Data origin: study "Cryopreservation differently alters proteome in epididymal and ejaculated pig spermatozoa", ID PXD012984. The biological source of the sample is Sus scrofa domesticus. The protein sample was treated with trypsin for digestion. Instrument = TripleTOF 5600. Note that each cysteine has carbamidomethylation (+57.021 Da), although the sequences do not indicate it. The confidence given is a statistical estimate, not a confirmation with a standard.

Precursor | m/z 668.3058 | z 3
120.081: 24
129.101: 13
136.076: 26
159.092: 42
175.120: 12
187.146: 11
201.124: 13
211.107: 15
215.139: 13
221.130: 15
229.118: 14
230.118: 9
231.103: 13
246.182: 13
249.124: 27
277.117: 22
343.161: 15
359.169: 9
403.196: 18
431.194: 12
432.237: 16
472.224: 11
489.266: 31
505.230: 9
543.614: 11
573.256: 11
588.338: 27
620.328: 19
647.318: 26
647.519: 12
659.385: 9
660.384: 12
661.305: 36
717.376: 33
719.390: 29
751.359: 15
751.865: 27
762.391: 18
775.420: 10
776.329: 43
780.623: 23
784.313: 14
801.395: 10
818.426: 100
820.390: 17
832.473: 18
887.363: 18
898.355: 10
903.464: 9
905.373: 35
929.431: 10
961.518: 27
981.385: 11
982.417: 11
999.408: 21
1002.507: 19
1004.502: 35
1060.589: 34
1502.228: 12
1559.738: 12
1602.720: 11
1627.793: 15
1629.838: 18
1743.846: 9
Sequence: FTQYDENTWTEVNEVK, probability 99%
Chemical formula: C89H127N21O32
Calculated monoisotopic mass: 2001.8956 Da
Mass error: -0.0 ppm
Cleavages seen: 9 of 15
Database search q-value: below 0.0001
Peak identities:
120.08: imm F
129.10: y1-H2O
136.08: imm Y
159.09: imm W
221.13: a2
246.18: y2
249.12: b2
343.16: int. EVN
359.17: b3-H2O
489.27: y4
588.34: y5
717.38: y6
784.31: b6
801.40: y7-NH3
818.43: y7
898.36: b7
981.39: b8-H2O
999.41: b8
1004.50: y8